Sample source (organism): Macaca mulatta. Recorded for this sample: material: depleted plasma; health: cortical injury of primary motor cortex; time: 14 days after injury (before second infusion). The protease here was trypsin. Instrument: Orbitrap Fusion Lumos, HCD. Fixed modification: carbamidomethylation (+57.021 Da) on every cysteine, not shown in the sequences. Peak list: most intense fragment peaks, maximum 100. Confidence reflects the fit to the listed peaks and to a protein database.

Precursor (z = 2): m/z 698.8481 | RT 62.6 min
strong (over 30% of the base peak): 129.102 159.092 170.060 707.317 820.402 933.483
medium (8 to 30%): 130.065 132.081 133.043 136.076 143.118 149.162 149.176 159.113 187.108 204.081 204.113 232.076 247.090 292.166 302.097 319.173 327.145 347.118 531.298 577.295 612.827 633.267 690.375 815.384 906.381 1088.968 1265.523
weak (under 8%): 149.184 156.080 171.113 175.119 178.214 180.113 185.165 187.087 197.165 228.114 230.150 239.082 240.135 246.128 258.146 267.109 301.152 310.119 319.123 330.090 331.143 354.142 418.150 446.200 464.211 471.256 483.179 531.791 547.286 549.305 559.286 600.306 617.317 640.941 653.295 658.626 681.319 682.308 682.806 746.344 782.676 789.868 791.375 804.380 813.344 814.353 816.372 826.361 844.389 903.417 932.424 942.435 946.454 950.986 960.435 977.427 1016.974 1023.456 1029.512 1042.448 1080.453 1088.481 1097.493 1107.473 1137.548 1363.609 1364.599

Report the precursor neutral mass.
Result 1395.682 Da; calc: (m/z − 1.00728) × 2.

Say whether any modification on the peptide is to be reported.
No.

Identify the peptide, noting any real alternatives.
GDYKLLCLDGSR (prob. 0.99)

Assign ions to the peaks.
933.483 -> y8; 820.402 -> y7; 707.317 -> y6; 136.076 -> imm(Y); 319.173 -> y3; 531.298 -> y9²⁺; 612.827 -> y10²⁺; 133.043 -> imm(C(cam)); 577.295 -> b5; 690.375 -> b6; 559.286 -> b5-H2O; 446.200 -> b4-H2O; 175.119 -> y1; 547.286 -> y5; 464.211 -> b4; 549.305 -> a5

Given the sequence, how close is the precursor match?
Referenced to the computed m/z of 698.8481, the error is 0.0 ppm.

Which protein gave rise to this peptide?
Serotransferrin (TF, F7DHR8), residues 576 to 587 (not unique: other genes encoding it, 1).

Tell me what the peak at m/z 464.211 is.
m/z 464.211 is due to b4, that is, the first 4 residues (GDYK), charge 1+.

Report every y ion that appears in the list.
y1, y3, y5, y6, y7, y8, y9 and y10.